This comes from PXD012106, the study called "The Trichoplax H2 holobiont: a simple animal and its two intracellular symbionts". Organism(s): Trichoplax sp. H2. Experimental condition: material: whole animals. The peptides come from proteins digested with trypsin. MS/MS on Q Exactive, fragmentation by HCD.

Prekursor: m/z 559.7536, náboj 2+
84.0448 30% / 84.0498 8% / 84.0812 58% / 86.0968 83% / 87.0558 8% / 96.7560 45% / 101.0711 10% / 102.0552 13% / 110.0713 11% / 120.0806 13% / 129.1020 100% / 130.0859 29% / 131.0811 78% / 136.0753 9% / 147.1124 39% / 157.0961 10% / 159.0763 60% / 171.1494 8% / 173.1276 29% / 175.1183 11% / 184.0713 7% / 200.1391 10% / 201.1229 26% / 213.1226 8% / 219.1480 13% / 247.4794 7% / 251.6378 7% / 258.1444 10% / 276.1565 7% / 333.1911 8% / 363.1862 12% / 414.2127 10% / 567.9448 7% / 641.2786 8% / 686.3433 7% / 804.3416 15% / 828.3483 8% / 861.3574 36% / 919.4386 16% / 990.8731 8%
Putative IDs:
* SAVGYDYSEK [0.99]
Modified residues: none
Calculated mass: 1117.4928 Da
Bond coverage: 7 of 9
Source protein: Src substrate cortactin (TRIADDRAFT_21918, B3RT04)
Location: 135-144
Observed mass: 1117.493 Da
Explained peaks:
84.0448 30% immonium E-H2O / 84.0498 8% ? / 84.0812 58% immonium K-NH3 / 86.0968 83% ? / 87.0558 8% ? / 96.7560 45% ? / 101.0711 10% ? / 102.0552 13% immonium E / 110.0713 11% ? / 120.0806 13% ? / 129.1020 100% y1-H2O / 130.0859 29% y1-NH3 / 131.0811 78% a2 / 136.0753 9% immonium Y / 147.1124 39% y1 / 157.0961 10% ? / 159.0763 60% b2 / 171.1494 8% ? / 173.1276 29% ? / 175.1183 11% ? / 184.0713 7% ? / 200.1391 10% ? / 201.1229 26% ? / 213.1226 8% ? / 219.1480 13% ? / 247.4794 7% ? / 251.6378 7% ? / 258.1444 10% b3 / 276.1565 7% y2 / 333.1911 8% ? / 363.1862 12% y3 / 414.2127 10% ? / 567.9448 7% ? / 641.2786 8% y5 / 686.3433 7% ? / 804.3416 15% y6 / 828.3483 8% ? / 861.3574 36% y7 / 919.4386 16% ? / 990.8731 8% ?